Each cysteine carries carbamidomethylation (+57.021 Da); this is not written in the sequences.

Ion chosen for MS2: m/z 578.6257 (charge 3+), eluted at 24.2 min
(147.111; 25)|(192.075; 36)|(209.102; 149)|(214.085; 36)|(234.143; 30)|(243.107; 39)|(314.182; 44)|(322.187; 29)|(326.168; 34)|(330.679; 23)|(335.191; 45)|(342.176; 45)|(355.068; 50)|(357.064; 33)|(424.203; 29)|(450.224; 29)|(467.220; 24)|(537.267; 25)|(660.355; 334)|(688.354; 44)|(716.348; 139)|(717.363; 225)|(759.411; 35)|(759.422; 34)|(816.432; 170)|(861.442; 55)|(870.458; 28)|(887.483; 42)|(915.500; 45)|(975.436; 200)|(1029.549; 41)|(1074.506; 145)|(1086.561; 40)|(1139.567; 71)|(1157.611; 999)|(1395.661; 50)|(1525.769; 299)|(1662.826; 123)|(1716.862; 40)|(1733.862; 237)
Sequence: AHIQEHMQVPIDTSK [99%]
Elemental formula: C74H120N22O24S
Precursor mass error: -0.8 ppm
Share of listed intensity explained: 50%
Bonds covered: 11 of 14
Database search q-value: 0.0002
Observed mass: 1732.855 Da
What each peak is:
(147.111; 25) [y_1]|(192.075; 36) [?]|(209.102; 149) [b_2]|(214.085; 36) [?]|(234.143; 30) [y_2]|(243.107; 39) [?]|(314.182; 44) [?]|(322.187; 29) [b_3]|(326.168; 34) [internal PID]|(330.679; 23) [y_6++]|(335.191; 45) [y_3]|(342.176; 45) [?]|(355.068; 50) [?]|(357.064; 33) [?]|(424.203; 29) [b_7++]|(450.224; 29) [y_4]|(467.220; 24) [?]|(537.267; 25) [?]|(660.355; 334) [y_6]|(688.354; 44) [a_6]|(716.348; 139) [b_6]|(717.363; 225) [?]|(759.411; 35) [?]|(759.422; 34) [y_7]|(816.432; 170) [?]|(861.442; 55) [?]|(870.458; 28) [y_8-NH3]|(887.483; 42) [y_8]|(915.500; 45) [?]|(975.436; 200) [b_8]|(1029.549; 41) [?]|(1074.506; 145) [b_9]|(1086.561; 40) [?]|(1139.567; 71) [?]|(1157.611; 999) [?]|(1395.661; 50) [y_12-NH3]|(1525.769; 299) [y_13]|(1662.826; 123) [y_14]|(1716.862; 40) [?]|(1733.862; 237) [p]
Probably mixed in: AGNVVHLYER/2 at m/z 579.31, with 243.11 is b_3, 342.18 is b_4, 467.22 is y_3, 717.36 is y_5, 816.43 is y_6, 915.50 is y_7, 1029.55 is y_8, 1086.56 is y_9

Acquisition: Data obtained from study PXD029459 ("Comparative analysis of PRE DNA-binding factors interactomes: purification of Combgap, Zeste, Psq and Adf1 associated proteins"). Origin (species): Drosophila melanogaster. Sample conditions: strain: S2 cells; material: nuclear extract; extract: immunoprecipitation eluate. Digestion: trypsin. Acquisition instrument: Orbitrap Fusion Lumos.